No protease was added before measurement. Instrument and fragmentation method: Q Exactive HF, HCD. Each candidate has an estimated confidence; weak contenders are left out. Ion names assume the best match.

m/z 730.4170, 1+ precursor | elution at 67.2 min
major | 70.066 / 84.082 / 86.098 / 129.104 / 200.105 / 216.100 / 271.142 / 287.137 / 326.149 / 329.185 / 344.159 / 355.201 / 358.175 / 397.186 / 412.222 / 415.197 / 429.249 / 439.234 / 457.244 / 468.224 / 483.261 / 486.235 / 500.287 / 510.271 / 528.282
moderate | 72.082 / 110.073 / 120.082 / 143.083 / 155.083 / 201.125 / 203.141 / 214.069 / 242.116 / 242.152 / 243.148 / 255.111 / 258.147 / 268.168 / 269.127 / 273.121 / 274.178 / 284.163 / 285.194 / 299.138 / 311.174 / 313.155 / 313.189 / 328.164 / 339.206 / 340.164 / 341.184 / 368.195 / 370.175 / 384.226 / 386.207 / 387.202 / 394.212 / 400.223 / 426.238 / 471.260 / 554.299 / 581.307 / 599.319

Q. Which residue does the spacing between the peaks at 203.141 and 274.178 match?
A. That is a gap of 71.037, so it matches alanine (A) (residue mass 71.037).

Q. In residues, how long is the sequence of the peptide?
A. 9 residues.

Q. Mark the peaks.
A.
- L/I immonium, 86.10
- int GAA, 200.11
- y2, 203.14
- int SGA, 216.10
- b3, 242.15
- int LSG, 258.15
- int GAAA, 271.14
- y3, 274.18
- int SGAA, 287.14
- b4-H2O, 311.17
- b4, 329.19
- b5-H2O, 368.20
- b5, 386.21
- a6, 429.25
- b6-H2O, 439.23
- b6, 457.24
- y6-H2O, 471.26
- a7, 500.29
- b7-H2O, 510.27
- b7, 528.28
- b8-H2O, 581.31
- b8, 599.32

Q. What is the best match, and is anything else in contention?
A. GALSGAAAL (prob. 90%); IGSAGAAAL (prob. 5%)
The fragments do not clearly separate these candidates.